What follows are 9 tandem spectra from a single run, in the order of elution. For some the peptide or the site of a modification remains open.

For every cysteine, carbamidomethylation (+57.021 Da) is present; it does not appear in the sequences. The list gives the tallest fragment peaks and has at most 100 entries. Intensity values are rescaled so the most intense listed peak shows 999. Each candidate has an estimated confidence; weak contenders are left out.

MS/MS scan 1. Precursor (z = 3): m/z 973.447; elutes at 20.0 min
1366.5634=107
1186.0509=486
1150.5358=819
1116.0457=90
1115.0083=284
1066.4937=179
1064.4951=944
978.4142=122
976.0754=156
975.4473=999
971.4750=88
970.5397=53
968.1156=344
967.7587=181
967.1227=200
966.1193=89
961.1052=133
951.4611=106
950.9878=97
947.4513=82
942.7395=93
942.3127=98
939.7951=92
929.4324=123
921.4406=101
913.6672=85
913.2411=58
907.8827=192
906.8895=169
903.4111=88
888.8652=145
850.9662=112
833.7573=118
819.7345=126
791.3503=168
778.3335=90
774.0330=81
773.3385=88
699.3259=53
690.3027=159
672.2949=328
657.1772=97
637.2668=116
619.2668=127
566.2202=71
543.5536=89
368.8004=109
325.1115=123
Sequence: GSASSSAAATPTSSSGSSGSASGKPSVSSQM[Oxidation]AK (tentative, 60%)
Assignments:
1064.4951  y23²⁺
1115.0083  y24²⁺
1150.5358  y25²⁺
1186.0509  y26²⁺
619.2668  b8
690.3027  b9
791.3503  b10
672.2949  b9-H2O
773.3385  b10-H2O

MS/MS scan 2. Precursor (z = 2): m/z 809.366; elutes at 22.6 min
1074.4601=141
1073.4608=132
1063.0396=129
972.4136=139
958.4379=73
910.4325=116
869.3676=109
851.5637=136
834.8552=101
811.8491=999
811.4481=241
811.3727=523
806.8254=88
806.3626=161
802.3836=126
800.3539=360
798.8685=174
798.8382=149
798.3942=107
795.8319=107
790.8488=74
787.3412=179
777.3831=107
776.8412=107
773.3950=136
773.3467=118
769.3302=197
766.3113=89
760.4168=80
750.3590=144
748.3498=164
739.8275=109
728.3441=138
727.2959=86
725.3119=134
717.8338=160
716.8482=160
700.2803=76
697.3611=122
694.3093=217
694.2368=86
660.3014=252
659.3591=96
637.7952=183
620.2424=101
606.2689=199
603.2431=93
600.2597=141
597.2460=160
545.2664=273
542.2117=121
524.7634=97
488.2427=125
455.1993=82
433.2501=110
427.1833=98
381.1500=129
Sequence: GGSAASNYHLDGPESR (fairly confident, 90%)
Share of listed intensity explained: 18%; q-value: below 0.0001
Assignments:
488.2427  y4
545.2664  y5
660.3014  y6
910.4325  y8
637.7952  y11²⁺
958.4379  b10
1073.4608  b11
800.3539  p-H2O²⁺
1074.4601  b11 iso1

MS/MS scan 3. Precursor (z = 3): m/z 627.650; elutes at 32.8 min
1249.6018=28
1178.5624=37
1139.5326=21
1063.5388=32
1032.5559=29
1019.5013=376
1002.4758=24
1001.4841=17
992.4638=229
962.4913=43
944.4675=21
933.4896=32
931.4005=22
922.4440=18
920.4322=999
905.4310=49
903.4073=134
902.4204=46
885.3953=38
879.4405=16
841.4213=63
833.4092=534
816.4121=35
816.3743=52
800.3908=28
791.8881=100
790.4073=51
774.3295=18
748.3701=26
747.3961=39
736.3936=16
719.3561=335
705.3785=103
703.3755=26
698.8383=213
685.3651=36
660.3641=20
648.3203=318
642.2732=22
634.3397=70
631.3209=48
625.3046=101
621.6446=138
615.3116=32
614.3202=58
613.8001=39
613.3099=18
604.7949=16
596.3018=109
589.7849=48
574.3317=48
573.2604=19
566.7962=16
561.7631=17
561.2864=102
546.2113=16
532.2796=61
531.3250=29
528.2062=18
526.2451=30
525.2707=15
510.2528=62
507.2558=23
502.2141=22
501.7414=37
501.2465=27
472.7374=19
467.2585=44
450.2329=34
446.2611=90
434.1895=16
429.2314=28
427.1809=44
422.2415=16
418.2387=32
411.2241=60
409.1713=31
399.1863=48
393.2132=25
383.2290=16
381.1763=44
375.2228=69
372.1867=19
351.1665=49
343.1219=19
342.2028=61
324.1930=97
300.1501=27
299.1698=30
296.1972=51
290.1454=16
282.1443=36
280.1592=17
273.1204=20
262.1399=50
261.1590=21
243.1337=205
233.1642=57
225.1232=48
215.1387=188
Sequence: QAVSVFADTQSSEIKDR (confident, 99%)
Share of listed intensity explained: 20%; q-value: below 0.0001
Assignments:
290.1454  y2
418.2387  y3
531.3250  y4
660.3641  y5
747.3961  y6
962.4913  y8
1063.5388  y9
1178.5624  y10
589.7849  y10²⁺
1249.6018  y11
625.3046  y11²⁺
698.8383  y12²⁺
748.3701  y13²⁺
791.8881  y14²⁺
841.4213  y15²⁺
561.2864  y15³⁺
299.1698  b3
703.3755  b7
273.1204  y2-NH3
816.4121  y7-H2O
944.4675  y8-H2O
472.7374  y8-H2O²⁺
282.1443  b3-NH3
467.2585  b5-H2O
615.3116  b6-NH3
685.3651  b7-H2O
800.3908  b8-H2O
902.4204  b9-NH3
621.6446  p-H2O³⁺
Likely interfering peptide: LFSDSESIQAR (2+), giving b2 261.1590, y5 574.3317, y7 790.4073, y8 905.4310, y9 992.4638, y10 1139.5326

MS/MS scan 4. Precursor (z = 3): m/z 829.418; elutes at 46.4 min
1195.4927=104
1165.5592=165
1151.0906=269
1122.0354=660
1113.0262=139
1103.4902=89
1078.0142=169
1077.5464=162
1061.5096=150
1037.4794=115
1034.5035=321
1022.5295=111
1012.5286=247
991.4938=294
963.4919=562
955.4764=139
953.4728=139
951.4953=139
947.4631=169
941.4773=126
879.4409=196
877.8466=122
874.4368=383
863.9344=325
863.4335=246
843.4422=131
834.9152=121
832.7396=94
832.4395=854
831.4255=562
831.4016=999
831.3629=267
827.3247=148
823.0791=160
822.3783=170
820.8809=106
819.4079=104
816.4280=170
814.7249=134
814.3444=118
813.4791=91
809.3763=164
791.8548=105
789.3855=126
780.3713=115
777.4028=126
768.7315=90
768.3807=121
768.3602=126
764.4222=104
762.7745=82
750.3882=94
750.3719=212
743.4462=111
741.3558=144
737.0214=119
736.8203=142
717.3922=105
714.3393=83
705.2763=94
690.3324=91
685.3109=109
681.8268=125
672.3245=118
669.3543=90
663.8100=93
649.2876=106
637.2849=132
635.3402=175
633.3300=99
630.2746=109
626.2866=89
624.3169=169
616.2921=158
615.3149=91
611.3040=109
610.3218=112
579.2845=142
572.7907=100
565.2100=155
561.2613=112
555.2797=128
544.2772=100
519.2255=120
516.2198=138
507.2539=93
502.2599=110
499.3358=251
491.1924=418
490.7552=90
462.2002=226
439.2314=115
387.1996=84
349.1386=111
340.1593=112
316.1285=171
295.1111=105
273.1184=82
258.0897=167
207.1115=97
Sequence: GQFEVSLGHTIASHAADNLVYTR (fairly confident, 90%)
Share of listed intensity explained: 16%; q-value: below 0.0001
Assignments:
439.2314  y3
951.4953  y8
1022.5295  y9
834.9152  y15²⁺
863.4335  y16²⁺
963.4919  y18²⁺
1077.5464  y20²⁺
1151.0906  y21²⁺
462.2002  b4
561.2613  b5
955.4764  b9
768.3807  b15²⁺
316.1285  b3-NH3
863.9344  y16²⁺ iso1

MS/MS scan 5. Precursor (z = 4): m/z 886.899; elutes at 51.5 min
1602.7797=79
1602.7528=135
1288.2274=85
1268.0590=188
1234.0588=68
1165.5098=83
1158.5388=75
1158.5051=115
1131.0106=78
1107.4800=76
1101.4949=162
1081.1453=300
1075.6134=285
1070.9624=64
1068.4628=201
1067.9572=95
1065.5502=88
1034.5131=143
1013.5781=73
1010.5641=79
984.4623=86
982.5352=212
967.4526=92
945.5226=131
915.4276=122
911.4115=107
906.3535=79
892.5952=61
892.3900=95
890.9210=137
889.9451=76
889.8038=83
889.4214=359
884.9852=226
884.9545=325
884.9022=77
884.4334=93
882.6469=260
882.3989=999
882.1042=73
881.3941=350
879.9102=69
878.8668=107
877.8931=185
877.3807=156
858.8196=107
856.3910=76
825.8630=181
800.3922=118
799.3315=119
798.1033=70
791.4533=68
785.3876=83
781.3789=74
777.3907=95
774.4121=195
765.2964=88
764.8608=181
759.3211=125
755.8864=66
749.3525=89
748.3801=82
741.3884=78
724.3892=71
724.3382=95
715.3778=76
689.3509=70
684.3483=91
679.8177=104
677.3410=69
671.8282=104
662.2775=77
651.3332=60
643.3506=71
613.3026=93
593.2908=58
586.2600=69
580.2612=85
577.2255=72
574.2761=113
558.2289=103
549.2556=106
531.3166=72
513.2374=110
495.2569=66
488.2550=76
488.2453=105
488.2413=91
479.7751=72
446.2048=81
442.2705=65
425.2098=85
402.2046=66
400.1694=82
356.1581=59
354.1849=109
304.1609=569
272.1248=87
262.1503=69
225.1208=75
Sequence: ELVSSHFDSGRPTDEEGVEDAFEVLHENDER (fairly confident, 90%)
Share of listed intensity explained: 30%; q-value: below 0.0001
Assignments:
304.1609  y2
662.2775  y5
799.3315  y6
400.1694  y6²⁺
679.8177  y11²⁺
879.9102  y15²⁺
1165.5098  y20²⁺
877.3807  y23³⁺
1068.4628  y28³⁺
1101.4949  y29³⁺
800.3922  b7
915.4276  b8
764.8608  b14²⁺
1081.1453  b29³⁺
225.1208  b2-H2O
884.9022  b16-H2O²⁺
882.3989  p-H2O⁴⁺
882.6469  p-NH3⁴⁺

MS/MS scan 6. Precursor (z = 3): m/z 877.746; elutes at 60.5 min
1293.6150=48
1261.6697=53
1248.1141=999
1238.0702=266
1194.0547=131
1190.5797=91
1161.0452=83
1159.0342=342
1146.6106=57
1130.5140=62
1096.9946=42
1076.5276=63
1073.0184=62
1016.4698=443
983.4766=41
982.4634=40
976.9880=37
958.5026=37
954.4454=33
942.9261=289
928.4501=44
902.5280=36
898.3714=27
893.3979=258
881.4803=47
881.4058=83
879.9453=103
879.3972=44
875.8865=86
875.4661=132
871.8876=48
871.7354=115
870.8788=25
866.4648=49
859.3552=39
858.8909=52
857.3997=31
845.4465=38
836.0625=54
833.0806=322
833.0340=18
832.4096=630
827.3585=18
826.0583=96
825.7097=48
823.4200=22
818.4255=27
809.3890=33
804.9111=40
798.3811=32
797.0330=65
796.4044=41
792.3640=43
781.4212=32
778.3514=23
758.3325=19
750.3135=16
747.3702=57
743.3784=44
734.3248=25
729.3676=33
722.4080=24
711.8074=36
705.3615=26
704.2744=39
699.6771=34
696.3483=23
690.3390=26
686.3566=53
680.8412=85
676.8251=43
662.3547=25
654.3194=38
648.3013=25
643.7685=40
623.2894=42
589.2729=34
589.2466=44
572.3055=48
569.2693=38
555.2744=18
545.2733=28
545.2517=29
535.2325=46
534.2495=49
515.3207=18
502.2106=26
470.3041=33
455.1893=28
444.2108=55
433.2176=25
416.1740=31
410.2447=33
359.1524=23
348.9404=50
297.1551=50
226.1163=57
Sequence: GVSAGDLFVCCLGSENFLSEADKR (fairly confident, 90%)
Share of listed intensity explained: 31%; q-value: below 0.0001
Assignments:
705.3615  y6
818.4255  y7
676.8251  y12²⁺
893.3979  y15²⁺
942.9261  y16²⁺
1016.4698  y17²⁺
1073.0184  y18²⁺
1130.5140  y19²⁺
1159.0342  y20²⁺
1238.0702  y22²⁺
825.7097  y22³⁺
747.3702  b8
1190.5797  y10-H2O
226.1163  b3-H2O
297.1551  b4-H2O
729.3676  b8-H2O
871.7354  p-H2O³⁺
444.2108  int EADK

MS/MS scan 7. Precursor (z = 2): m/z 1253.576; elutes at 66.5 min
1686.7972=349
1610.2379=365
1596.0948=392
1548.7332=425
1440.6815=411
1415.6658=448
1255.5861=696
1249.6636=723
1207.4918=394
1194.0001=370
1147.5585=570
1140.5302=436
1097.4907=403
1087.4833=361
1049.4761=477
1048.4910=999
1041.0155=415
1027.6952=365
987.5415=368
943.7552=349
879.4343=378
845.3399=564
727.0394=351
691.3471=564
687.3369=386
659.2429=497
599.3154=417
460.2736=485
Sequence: ECPSGQSVLDSQAVEVEACQSLL (fairly confident, 90%)
Share of listed intensity explained: 32%; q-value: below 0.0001
Assignments:
460.2736  y4
691.3471  y6
1048.4910  y9
1147.5585  y10
659.2429  b6
845.3399  b8
1415.6658  y13-H2O

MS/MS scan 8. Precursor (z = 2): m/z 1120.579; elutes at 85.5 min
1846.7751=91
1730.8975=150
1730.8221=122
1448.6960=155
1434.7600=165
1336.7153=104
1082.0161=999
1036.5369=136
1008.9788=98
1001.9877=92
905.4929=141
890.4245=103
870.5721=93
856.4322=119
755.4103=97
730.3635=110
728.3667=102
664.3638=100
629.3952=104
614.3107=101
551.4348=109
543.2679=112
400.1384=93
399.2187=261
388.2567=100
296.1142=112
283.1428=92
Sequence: GIEVLYMVDAIDEYAIGQLK (fairly confident, 90%)
Share of listed intensity explained: 29%; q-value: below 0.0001
Assignments:
388.2567  y3
629.3952  y6
1036.5369  y9
1434.7600  y13
399.2187  b4
905.4929  b8
1448.6960  b13
856.4322  y15-NH3²⁺

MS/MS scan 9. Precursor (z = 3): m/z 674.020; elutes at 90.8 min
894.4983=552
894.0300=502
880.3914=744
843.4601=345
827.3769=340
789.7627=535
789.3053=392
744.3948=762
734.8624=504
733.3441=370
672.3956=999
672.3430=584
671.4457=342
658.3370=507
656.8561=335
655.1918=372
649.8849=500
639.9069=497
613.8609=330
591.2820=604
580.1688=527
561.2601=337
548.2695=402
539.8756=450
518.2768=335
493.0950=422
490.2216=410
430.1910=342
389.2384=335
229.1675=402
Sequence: MLADILSVLALTMSAEGER (fairly confident, 90%)
Share of listed intensity explained: 18%; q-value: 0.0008
Assignments:
490.2216  y4
561.2601  y5
880.3914  y8
744.3948  b7
843.4601  b8

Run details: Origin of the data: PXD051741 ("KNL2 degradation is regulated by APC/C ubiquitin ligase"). Organism(s): Arabidopsis thaliana. Conditions of this sample: extract: IgG bead affinity purification, in-gel tryptic digest. Protease used: trypsin. These spectra were measured on maXis.